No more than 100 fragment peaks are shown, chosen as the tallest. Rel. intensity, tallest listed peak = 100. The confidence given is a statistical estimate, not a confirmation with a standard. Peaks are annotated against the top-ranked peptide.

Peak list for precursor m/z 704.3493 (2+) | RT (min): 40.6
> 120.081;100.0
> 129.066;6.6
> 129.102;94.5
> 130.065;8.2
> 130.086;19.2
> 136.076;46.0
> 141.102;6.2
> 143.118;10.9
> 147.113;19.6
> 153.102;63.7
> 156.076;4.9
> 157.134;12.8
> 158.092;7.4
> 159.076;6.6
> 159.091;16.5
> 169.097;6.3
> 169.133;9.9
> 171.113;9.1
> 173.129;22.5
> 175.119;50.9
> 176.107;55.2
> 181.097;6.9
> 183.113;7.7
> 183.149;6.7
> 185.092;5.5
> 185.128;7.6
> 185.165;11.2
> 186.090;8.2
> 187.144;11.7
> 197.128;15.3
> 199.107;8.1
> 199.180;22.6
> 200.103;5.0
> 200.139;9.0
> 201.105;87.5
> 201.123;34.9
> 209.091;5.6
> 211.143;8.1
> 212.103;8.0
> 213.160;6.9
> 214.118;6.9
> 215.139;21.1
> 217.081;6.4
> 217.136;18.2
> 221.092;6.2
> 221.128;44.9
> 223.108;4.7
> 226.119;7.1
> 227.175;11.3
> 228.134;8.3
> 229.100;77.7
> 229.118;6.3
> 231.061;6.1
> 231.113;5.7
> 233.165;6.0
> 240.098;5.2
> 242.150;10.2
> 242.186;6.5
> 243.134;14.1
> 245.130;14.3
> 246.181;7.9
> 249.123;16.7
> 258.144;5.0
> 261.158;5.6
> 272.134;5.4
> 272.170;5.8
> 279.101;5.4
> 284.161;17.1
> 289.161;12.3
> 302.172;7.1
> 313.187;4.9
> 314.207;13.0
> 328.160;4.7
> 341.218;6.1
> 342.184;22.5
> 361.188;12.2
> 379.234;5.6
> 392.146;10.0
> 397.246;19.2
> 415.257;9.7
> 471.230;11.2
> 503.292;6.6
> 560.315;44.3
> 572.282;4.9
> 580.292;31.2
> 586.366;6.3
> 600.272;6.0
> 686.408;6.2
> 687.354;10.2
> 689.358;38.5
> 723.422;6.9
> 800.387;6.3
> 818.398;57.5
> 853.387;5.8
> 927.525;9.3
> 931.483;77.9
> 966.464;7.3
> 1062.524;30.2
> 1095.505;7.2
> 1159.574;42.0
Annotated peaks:
y1	175.12
y2	289.16
y4	503.29
y5	560.32
y6	689.36
y7	818.40
y8	931.48
y9	1062.52
y10	1159.57
y10²⁺	580.29
b2	249.12
y1-NH3	158.09
y2-NH3	272.13
y7-H2O	800.39
b2-H2O	231.11
a2	221.13
int PML	342.18
int PMLE	471.23
int PMLEE	600.27
imm(F)	120.08
First choice: FTPMLEEGTLNR
Confidence: 99%
Modifications: none
Error: -1.7 ppm
Cleavages seen: 9 of 11
Organism: Mus musculus
Specificity: one end was not made by the enzyme

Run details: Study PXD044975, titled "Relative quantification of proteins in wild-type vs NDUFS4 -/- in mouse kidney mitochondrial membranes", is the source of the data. Sample from Mus musculus. Conditions of this sample: material: kidney mitochondrial membranes; genotype: Ndufs4 knockout (-/-); health: Leigh syndrome model; time: age 4-5 weeks. Digestion of the proteins employed trypsin. Mass spectrometer Q Exactive HF, fragmentation HCD.